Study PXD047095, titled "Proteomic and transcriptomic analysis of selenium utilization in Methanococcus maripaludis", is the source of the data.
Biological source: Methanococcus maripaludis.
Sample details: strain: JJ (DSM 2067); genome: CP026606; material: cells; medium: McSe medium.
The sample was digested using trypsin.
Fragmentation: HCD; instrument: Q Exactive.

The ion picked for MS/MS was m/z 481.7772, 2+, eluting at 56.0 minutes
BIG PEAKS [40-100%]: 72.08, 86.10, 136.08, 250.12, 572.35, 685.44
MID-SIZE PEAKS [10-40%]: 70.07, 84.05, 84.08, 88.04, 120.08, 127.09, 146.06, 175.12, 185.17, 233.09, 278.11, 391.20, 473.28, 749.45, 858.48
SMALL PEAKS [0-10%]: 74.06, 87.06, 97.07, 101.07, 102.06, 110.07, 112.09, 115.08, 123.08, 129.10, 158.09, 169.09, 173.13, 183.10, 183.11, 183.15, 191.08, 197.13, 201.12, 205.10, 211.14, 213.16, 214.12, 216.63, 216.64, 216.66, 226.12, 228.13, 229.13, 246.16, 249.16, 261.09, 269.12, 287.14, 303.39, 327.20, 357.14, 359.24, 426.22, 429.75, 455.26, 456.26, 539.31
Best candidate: NYLVNLAR
Probability: 0.50
Other contenders: NYIVNLAR, 0.50
The I/L forms fit the peaks equally well.
Identified fragments for the first candidate: 250.12: a2, 86.10: Imm-L/I, 685.44: y6, 572.35: y5, 136.08: Imm-Y, 72.08: Imm-V, 473.28: y4, 175.12: y1, 278.11: b2, 391.20: b3, 185.17: internal-LV-CO, 327.20: internal-LVN, 158.09: y1-NH3, 261.09: b2-NH3, 87.06: a1, 246.16: y2, 359.24: y3, 112.09: Imm-R-NH3, 456.26: y4-NH3, 229.13: y2-NH3, 213.16: internal-LV, 228.13: internal-NL, 214.12: internal-VN